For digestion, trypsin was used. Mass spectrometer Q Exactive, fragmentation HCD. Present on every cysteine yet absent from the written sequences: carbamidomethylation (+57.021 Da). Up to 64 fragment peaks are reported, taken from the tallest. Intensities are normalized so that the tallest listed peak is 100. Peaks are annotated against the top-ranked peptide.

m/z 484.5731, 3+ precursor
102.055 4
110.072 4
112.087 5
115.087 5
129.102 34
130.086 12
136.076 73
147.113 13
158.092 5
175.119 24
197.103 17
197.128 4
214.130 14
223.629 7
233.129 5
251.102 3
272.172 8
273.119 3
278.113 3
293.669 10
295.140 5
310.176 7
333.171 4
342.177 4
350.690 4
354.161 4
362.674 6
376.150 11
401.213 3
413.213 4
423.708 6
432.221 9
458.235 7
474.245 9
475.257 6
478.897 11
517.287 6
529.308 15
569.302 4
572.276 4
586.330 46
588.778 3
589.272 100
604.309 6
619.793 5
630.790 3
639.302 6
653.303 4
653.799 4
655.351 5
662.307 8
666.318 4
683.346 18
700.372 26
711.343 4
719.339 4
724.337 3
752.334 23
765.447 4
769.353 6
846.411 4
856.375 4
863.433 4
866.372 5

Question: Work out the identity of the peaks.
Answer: imm(E) 102.055 | imm(R-17) 112.087 | y1-18 129.102 | y1-17 130.086 | imm(Y) 136.076 | y1 147.113 | b2-17 197.103 | b2 214.130 | int. YN 278.113 | y5^2+ 293.669 | b5^2+ 295.140 | y6-17^2+ 342.177 | y6^2+ 350.690 | int. PYD 376.150 | y7-17^2+ 423.708 | y7^2+ 432.221 | b4 474.245 | precursor-17^3+ 478.897 | y4 529.308 | y5-17 569.302 | y5 586.330 | b10^2+ 588.778 | b5 589.272 | y10^2+ 619.793 | b11^2+ 653.303 | b11^2+ isotope 653.799 | y6-17 683.346 | y6 700.372 | a6 724.337 | b6 752.334 | y7-17 846.411 | y7 863.433 | b7 866.372

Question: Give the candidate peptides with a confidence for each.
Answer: GRPYDYNGPREK (confidence 0.99)

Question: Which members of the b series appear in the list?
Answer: b2, b4, b5, b6, b7, b10 and b11.

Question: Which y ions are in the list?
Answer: y1, y4, y5, y6, y7 and y10.